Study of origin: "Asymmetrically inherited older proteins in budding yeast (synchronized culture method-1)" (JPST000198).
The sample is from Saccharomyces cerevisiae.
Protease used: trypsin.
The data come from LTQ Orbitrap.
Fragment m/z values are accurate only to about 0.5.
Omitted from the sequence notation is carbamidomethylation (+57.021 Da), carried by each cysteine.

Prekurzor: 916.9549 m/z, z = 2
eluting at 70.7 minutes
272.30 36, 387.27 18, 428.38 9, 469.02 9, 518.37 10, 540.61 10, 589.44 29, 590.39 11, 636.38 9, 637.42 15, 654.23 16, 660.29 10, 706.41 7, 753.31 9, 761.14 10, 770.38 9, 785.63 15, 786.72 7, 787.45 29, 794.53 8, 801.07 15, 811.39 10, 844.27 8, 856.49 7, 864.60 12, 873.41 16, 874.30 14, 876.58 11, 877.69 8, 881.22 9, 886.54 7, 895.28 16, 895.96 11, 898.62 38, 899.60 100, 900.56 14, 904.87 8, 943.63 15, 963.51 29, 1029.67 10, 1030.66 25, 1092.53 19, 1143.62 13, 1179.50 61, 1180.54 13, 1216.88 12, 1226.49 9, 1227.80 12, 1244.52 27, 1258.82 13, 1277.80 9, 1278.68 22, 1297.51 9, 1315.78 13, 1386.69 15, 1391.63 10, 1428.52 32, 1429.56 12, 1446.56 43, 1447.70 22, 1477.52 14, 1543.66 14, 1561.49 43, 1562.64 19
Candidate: LNTILVSESDTAAMDPR (0.99)
PTMs: none; Formula: C76H129N21O29S; Theoretical neutral mass: 1831.8986 Da; Share of listed intensity explained: 40%; Bonds covered: 11 of 16; Protein: Ribosome assembly protein 1 (RIA1, P53893); Observed mass: 1831.895 Da; Stretches of unproven order: L1-I4, D10-T11, P16-R17
Fragment annotation:
ion	m/z
y11	1179.50
b14	1446.56
y2	272.30
y5	589.44
y9	963.51
b12	1244.52
y12	1278.68
b14 iso1	1447.70
y10	1092.53
y3	387.27
b6-17	637.42
b15-18	1543.66
b13	1315.78
y11 iso1	1180.54
b12-17	1227.80
y8	876.58
y5 iso1	590.39
y13	1391.63
y6	660.29
y4	518.37
b6-18	636.38
y15-18^2+	794.53